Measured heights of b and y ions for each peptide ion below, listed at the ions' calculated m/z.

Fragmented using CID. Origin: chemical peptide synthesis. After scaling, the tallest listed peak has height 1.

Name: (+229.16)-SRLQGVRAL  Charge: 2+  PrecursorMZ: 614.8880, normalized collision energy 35
1. 229.658;0.011 <y4++>
2. 317.202;0.021 <b1>
3. 357.727;0.021 <b4++>
4. 359.240;0.021 <y3>
5. 386.237;0.021 <b5++>
6. 435.772;0.053 <b6++>
7. 456.791;0.043 <y8++>
8. 458.309;0.032 <y4>
9. 473.303;0.096 <b2>
10. 513.822;0.521 <b7++>
11. 515.330;0.085 <y5>
12. 549.341;1.000 <b8++>
13. 586.387;0.032 <b3>
14. 643.389;0.064 <y6>
15. 714.446;0.043 <b4>
16. 756.473;0.192 <y7>
17. 771.467;0.032 <b5>
18. 870.536;0.085 <b6>
19. 912.574;0.011 <y8>

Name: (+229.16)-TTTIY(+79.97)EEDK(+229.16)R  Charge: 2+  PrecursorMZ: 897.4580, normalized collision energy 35
1. 331.218;0.020 <b1>
2. 432.266;0.040 <b2>
3. 532.377;1.000 <y2>
4. 533.313;0.350 <b3>
5. 646.397;0.050 <b4>
6. 647.404;0.100 <y3>
7. 732.353;0.040 <y9++>
8. 776.446;0.060 <y4>
9. 810.402;0.090 <b9++>
10. 889.427;0.110 <b5>
11. 905.489;0.010 <y5>
12. 1018.470;0.050 <b6>
13. 1147.512;0.070 <b7>
14. 1148.519;0.090 <y6>
15. 1261.603;0.030 <y7>
16. 1262.539;0.610 <b8>
17. 1362.650;0.030 <y8>
18. 1463.698;0.020 <y9>
19. 1619.797;0.040 <b9>

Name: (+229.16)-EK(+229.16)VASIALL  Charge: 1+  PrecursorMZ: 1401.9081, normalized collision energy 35
1. 716.471;0.170 <b2>
2. 815.539;0.230 <b3>
3. 886.576;0.230 <b4>
4. 973.608;0.280 <b5>
5. 1043.703;0.120 <y8>
6. 1086.692;0.480 <b6>
7. 1157.729;0.790 <b7>
8. 1270.813;1.000 <b8>

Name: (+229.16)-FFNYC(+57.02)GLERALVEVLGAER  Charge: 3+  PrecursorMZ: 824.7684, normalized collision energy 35
1. 375.199;0.014 <y3>
2. 377.239;0.159 <b1>
3. 432.220;0.087 <y4>
4. 436.745;0.014 <y8++>
5. 493.287;0.014 <y9++>
6. 524.307;0.072 <b2>
7. 528.806;0.058 <y10++>
8. 545.304;0.130 <y5>
9. 606.857;0.304 <y11++>
10. 638.350;0.203 <b3>
11. 644.373;0.420 <y6>
12. 671.378;0.029 <y12++>
13. 708.850;0.261 <b9++>
14. 727.920;0.087 <y13++>
15. 744.369;0.101 <b10++>
16. 756.431;0.130 <y14++>
17. 773.415;0.304 <y7>
18. 800.911;0.130 <b11++>
19. 801.413;0.319 <b4>
20. 836.446;0.072 <y15++>
21. 850.445;0.319 <b12++>
22. 872.484;0.159 <y8>
23. 914.966;1.000 <b13++>
24. 917.978;0.217 <y16++>
25. 961.444;0.145 <b5>
26. 964.501;0.449 <b14++>
27. 974.999;0.130 <y17++>
28. 985.568;0.145 <y9>
29. 1018.465;0.159 <b6>
30. 1021.043;0.406 <b15++>
31. 1048.533;0.391 <y18++>
32. 1049.553;0.652 <b16++>
33. 1056.605;0.232 <y10>
34. 1085.072;0.290 <b17++>
35. 1131.549;0.058 <b7>
36. 1149.593;0.928 <b18++>
37. 1212.706;0.014 <y11>
38. 1260.592;0.203 <b8>
39. 1600.814;0.029 <b11>
40. 1699.883;0.029 <b12>

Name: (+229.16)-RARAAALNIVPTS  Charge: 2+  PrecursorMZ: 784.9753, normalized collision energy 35
1. 304.150;0.070 <y3>
2. 386.271;0.030 <b1>
3. 403.219;0.020 <y4>
4. 413.764;0.020 <b6++>
5. 457.308;0.020 <b2>
6. 470.306;0.040 <b7++>
7. 527.328;0.220 <b8++>
8. 583.870;0.520 <b9++>
9. 592.343;0.010 <y12++>
10. 613.410;0.040 <b3>
11. 633.404;1.000 <b10++>
12. 681.930;0.080 <b11++>
13. 684.447;0.020 <b4>
14. 732.454;0.310 <b12++>
15. 743.430;0.010 <y7>
16. 755.484;0.060 <b5>
17. 826.521;0.010 <b6>
18. 939.605;0.010 <b7>
19. 1053.648;0.010 <b8>
20. 1112.642;0.010 <y11>
21. 1166.732;0.020 <b9>
22. 1183.679;0.060 <y12>
23. 1265.800;0.090 <b10>

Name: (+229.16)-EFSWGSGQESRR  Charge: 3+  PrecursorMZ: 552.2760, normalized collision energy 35
1. 175.119;0.150 <y1>
2. 209.630;0.240 <y3++>
3. 274.151;0.030 <y4++>
4. 331.220;0.090 <y2>
5. 338.180;0.030 <y5++>
6. 359.213;0.150 <b1>
7. 366.691;0.110 <y6++>
8. 410.207;0.120 <y7++>
9. 418.252;0.130 <y3>
10. 438.718;0.110 <y8++>
11. 506.281;0.190 <b2>
12. 531.757;0.280 <y9++>
13. 547.295;0.070 <y4>
14. 575.273;0.180 <y10++>
15. 593.313;0.500 <b3>
16. 648.808;0.480 <y11++>
17. 675.353;0.030 <y5>
18. 732.375;0.130 <y6>
19. 740.855;1.000 <b11++>
20. 779.393;0.180 <b4>
21. 819.407;0.030 <y7>
22. 836.414;0.240 <b5>
23. 876.428;0.030 <y8>
24. 923.446;0.090 <b6>
25. 980.468;0.050 <b7>
26. 1108.526;0.040 <b8>
27. 1237.569;0.130 <b9>
28. 1324.601;0.020 <b10>

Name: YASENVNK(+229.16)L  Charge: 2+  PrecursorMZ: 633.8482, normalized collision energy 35
1. 235.108;0.030 <b2>
2. 322.140;0.030 <b3>
3. 408.761;0.020 <y5++>
4. 451.182;0.130 <b4>
5. 473.282;0.020 <y6++>
6. 489.360;0.190 <y2>
7. 516.798;0.270 <y7++>
8. 552.317;0.100 <y8++>
9. 565.225;0.070 <b5>
10. 568.301;1.000 <b8++>
11. 603.403;0.960 <y3>
12. 664.294;0.150 <b6>
13. 702.471;0.170 <y4>
14. 778.337;0.050 <b7>
15. 816.514;0.180 <y5>
16. 945.557;0.050 <y6>
17. 1032.589;0.070 <y7>

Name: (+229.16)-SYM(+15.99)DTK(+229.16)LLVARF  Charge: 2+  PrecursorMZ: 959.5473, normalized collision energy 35
1. 317.202;0.030 <b1>
2. 322.187;0.010 <y2>
3. 359.734;0.010 <y6++>
4. 393.224;0.080 <y3>
5. 480.266;0.060 <b2>
6. 492.293;0.080 <y4>
7. 538.363;0.050 <y7++>
8. 588.887;0.260 <y8++>
9. 605.377;0.070 <y5>
10. 627.301;0.020 <b3>
11. 646.400;0.060 <y9++>
12. 657.362;0.020 <b7++>
13. 713.904;0.040 <b8++>
14. 718.461;0.070 <y6>
15. 719.918;0.040 <y10++>
16. 742.328;0.570 <b4>
17. 763.439;0.050 <b9++>
18. 798.957;0.050 <b10++>
19. 801.450;0.040 <y11++>
20. 843.376;0.020 <b5>
21. 877.008;0.630 <b11++>
22. 1075.719;0.050 <y7>
23. 1176.767;1.000 <y8>
24. 1200.633;0.020 <b6>
25. 1291.794;0.050 <y9>
26. 1313.718;0.030 <b7>
27. 1426.802;0.060 <b8>
28. 1438.829;0.010 <y10>
29. 1525.870;0.040 <b9>
30. 1596.907;0.020 <b10>
31. 1601.892;0.020 <y11>

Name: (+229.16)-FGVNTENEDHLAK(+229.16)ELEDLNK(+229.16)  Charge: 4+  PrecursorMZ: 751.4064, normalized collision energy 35
1. 359.718;0.024 <y4++>
2. 376.276;0.195 <y1>
3. 377.239;0.073 <b1>
4. 434.260;0.049 <b2>
5. 490.319;0.610 <y2>
6. 533.328;0.146 <b3>
7. 603.403;0.780 <y3>
8. 638.676;0.244 <b13+++>
9. 647.371;0.195 <b4>
10. 709.388;0.024 <y14+++>
11. 718.430;0.488 <y4>
12. 723.932;0.366 <y8++>
13. 743.362;0.293 <b11++>
14. 759.451;0.878 <y9++>
15. 778.881;0.244 <b12++>
16. 786.085;0.049 <y16+++>
17. 815.993;1.000 <y10++>
18. 824.099;0.049 <y17+++>
19. 847.472;0.488 <y5>
20. 876.450;0.366 <b19+++>
21. 877.462;0.659 <b6>
22. 884.522;0.244 <y11++>
23. 942.036;0.171 <y12++>
24. 957.510;0.024 <b13++>
25. 960.556;0.219 <y6>
26. 991.505;0.098 <b7>
27. 1006.557;0.098 <y13++>
28. 1063.578;0.195 <y14++>
29. 1078.573;0.024 <b15++>
30. 1089.599;0.146 <y7>
31. 1120.547;0.219 <b8>
32. 1143.094;0.024 <b16++>
33. 1200.608;0.049 <b17++>
34. 1235.574;0.488 <b9>

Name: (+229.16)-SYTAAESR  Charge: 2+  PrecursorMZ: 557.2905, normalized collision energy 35
1. 175.119;0.070 <y1>
2. 262.151;0.700 <y2>
3. 317.202;0.040 <b1>
4. 391.194;0.010 <y3>
5. 462.231;0.040 <y4>
6. 480.266;0.050 <b2>
7. 533.268;0.050 <y5>
8. 581.313;0.060 <b3>
9. 634.315;0.010 <y6>
10. 652.350;0.120 <b4>
11. 723.387;0.190 <b5>
12. 797.379;0.060 <y7>
13. 852.430;1.000 <b6>
14. 939.462;0.090 <b7>

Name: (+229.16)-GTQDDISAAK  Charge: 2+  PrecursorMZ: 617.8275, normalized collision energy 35
1. 218.150;0.069 <y2>
2. 289.187;0.069 <y3>
3. 360.182;0.034 <y7++>
4. 376.219;0.345 <y4>
5. 474.735;0.103 <y9++>
6. 489.303;0.552 <y5>
7. 516.298;0.103 <b3>
8. 631.325;0.310 <b4>
9. 746.352;1.000 <b5>
10. 859.436;0.207 <b6>
11. 946.468;0.103 <b7>
12. 948.463;0.345 <y9>
13. 1017.505;0.345 <b8>
14. 1088.542;0.517 <b9>

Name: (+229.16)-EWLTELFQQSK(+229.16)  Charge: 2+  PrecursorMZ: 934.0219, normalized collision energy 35
1. 359.213;0.250 <b1>
2. 376.276;1.000 <y1>
3. 463.308;0.320 <y2>
4. 490.292;0.220 <y6++>
5. 545.292;0.280 <b2>
6. 554.814;0.020 <y7++>
7. 591.366;0.150 <y3>
8. 605.337;0.050 <y8++>
9. 658.376;0.350 <b3>
10. 661.880;0.070 <y9++>
11. 719.425;0.220 <y4>
12. 754.919;0.120 <y10++>
13. 759.424;0.190 <b4>
14. 866.493;0.490 <y5>
15. 888.466;0.470 <b5>
16. 979.577;0.250 <y6>
17. 1001.551;0.370 <b6>
18. 1108.620;0.210 <y7>
19. 1148.619;0.110 <b7>
20. 1209.668;0.320 <y8>
21. 1276.677;0.160 <b8>
22. 1322.752;0.180 <y9>
23. 1404.736;0.080 <b9>
24. 1491.768;0.220 <b10>
25. 1508.831;0.150 <y10>

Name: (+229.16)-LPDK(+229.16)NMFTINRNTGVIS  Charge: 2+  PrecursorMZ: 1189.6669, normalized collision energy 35
1. 343.254;0.060 <b1>
2. 555.334;0.260 <b3>
3. 590.314;0.010 <y6>
4. 703.399;0.020 <b8++>
5. 733.875;0.010 <y13++>
6. 746.416;0.040 <y7>
7. 759.941;0.020 <b9++>
8. 816.963;0.050 <b10++>
9. 860.458;0.270 <y8>
10. 895.013;0.090 <b11++>
11. 912.592;1.000 <b4>
12. 952.035;0.130 <b12++>
13. 970.017;0.040 <y15++>
14. 973.543;0.070 <y9>
15. 1002.559;0.080 <b13++>
16. 1018.543;0.530 <y16++>
17. 1026.635;0.090 <b5>
18. 1031.069;0.280 <b14++>
19. 1074.590;0.120 <y10>
20. 1080.604;0.450 <b15++>
21. 1137.146;0.500 <b16++>
22. 1157.675;0.180 <b6>
23. 1221.659;0.060 <y11>
24. 1304.744;0.080 <b7>
25. 1352.699;0.050 <y12>
26. 1405.791;0.050 <b8>
27. 1466.742;0.070 <y13>
28. 1518.875;0.040 <b9>
29. 1632.918;0.040 <b10>
30. 1824.000;0.280 <y14>
31. 1939.027;0.010 <y15>

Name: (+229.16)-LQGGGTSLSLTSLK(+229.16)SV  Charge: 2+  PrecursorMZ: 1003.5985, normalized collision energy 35
1. 343.254;0.100 <b1>
2. 471.313;0.180 <b2>
3. 528.334;0.110 <b3>
4. 532.332;0.020 <y8++>
5. 562.376;0.160 <y3>
6. 585.356;0.070 <b4>
7. 632.390;0.030 <y10++>
8. 642.377;0.090 <b5>
9. 675.460;0.120 <y4>
10. 682.914;0.030 <y11++>
11. 711.424;0.060 <y12++>
12. 739.935;0.070 <y13++>
13. 743.425;0.180 <b6>
14. 762.492;0.190 <y5>
15. 768.446;0.030 <y14++>
16. 830.457;0.160 <b7>
17. 832.475;0.080 <y15++>
18. 863.540;0.270 <y6>
19. 901.543;1.000 <b14++>
20. 943.541;0.260 <b8>
21. 945.059;0.460 <b15++>
22. 976.624;0.470 <y7>
23. 1030.573;0.110 <b9>
24. 1063.656;0.240 <y8>
25. 1143.657;0.110 <b10>
26. 1176.740;0.090 <y9>
27. 1244.705;0.130 <b11>
28. 1263.772;0.090 <y10>
29. 1331.737;0.090 <b12>
30. 1364.820;0.050 <y11>
31. 1421.841;0.060 <y12>
32. 1444.821;0.090 <b13>
33. 1478.863;0.060 <y13>
34. 1535.884;0.140 <y14>
35. 1663.943;0.110 <y15>